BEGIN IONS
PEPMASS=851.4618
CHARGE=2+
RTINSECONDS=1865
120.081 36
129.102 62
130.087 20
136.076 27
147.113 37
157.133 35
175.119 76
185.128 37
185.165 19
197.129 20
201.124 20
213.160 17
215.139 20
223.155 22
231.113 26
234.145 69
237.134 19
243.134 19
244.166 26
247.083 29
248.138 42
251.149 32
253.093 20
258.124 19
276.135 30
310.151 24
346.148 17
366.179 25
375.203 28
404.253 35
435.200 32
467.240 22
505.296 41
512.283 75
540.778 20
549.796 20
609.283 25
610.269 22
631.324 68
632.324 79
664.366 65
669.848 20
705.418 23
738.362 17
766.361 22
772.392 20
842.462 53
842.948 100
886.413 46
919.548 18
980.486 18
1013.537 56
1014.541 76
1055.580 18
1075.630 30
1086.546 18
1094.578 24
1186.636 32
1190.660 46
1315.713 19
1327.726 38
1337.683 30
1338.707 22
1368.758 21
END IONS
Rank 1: unidentified
Precursor neutral mass: 1700.909 Da

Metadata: The digesting enzyme was trypsin. The spectra were recorded on Q Exactive.